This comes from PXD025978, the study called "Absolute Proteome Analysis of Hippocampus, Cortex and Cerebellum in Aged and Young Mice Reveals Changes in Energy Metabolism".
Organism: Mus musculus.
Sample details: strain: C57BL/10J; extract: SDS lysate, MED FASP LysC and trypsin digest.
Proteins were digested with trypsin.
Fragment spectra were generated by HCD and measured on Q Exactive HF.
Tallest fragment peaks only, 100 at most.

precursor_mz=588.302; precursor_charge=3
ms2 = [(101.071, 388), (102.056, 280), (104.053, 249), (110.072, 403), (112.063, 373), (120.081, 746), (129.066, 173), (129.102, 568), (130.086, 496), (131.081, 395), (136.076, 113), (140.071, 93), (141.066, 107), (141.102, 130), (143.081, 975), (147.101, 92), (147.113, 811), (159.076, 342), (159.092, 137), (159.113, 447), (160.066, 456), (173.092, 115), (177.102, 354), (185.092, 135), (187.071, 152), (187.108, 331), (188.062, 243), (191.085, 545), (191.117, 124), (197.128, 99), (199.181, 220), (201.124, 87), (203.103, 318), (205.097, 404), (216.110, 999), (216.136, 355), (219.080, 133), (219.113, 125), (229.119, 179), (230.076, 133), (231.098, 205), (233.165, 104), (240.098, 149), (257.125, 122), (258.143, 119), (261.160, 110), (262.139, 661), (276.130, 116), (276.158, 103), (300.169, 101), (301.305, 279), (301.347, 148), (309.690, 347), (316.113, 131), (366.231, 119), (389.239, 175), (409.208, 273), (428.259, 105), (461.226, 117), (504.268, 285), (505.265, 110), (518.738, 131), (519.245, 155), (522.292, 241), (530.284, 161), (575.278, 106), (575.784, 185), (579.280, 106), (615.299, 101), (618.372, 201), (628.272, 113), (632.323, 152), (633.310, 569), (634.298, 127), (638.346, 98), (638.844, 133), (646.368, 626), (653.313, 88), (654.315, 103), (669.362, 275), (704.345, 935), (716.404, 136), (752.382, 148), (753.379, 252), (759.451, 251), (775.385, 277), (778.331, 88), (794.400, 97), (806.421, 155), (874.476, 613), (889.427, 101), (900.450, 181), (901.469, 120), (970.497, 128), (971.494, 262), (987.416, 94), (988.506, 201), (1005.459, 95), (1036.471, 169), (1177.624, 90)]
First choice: SALRAFLDNAAEDLEK
Confidence: 99%
Modified residues: none
Explained intensity: 37%
From protein: Ryanodine receptor 2 (Ryr2, E9Q401)
Stretches of unproven order: S1-A2, L3-R4, A5-F6
Peak assignments: 147.113 y1, 276.158 y2, 389.239 y3, 504.268 y4, 633.310 y5, 704.345 y6, 775.385 y7, 889.427 y8, 159.076 b2, 428.259 b4, 646.368 b6, 759.451 b7, 874.476 b8, 530.284 b10^2, 129.102 y1-H2O, 130.086 y1-NH3, 258.143 y2-H2O, 615.299 y5-H2O, 987.416 y9-NH3, 794.400 y14-NH3^2, 141.066 b2-H2O, 971.494 b9-NH3, 131.081 a2, 618.372 a6, 257.125 int(NAA), 316.113 int(AED), 102.056 imm(E), 120.081 imm(F)